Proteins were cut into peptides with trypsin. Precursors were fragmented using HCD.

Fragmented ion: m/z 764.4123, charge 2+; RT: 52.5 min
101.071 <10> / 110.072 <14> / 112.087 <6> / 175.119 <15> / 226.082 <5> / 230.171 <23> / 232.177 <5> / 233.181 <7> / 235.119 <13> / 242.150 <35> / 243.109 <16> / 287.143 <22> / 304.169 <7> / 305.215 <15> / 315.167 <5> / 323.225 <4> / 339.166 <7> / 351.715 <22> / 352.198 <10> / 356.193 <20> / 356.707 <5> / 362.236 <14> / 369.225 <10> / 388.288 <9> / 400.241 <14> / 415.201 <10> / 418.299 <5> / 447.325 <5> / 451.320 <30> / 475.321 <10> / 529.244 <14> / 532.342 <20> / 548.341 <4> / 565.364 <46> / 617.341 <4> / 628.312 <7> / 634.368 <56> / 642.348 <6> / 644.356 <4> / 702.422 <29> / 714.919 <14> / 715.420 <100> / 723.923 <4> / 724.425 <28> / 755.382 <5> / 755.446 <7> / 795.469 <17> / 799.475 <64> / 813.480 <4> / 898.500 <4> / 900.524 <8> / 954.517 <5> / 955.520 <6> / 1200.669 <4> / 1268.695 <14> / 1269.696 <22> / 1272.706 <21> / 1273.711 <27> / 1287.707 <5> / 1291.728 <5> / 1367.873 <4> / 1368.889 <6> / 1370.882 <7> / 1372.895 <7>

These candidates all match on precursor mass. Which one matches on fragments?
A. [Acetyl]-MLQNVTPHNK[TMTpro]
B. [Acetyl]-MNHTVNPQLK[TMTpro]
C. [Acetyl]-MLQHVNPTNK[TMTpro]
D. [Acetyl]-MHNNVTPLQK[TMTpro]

A; [Acetyl]-MLQNVTPHNK[TMTpro].

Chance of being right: 90%
Assigned peaks: 101.071 -> Imm-Q; 110.072 -> Imm-H; 287.143 -> b2; 305.215 -> intact tag; 315.167 -> NVT internal; 356.193 -> LQN internal; 415.201 -> b3; 451.320 -> y1; 529.244 -> b4; 548.341 -> y2-NH3; 565.364 -> y2; 628.312 -> b5; 702.422 -> y3; 799.475 -> y4; 900.524 -> y5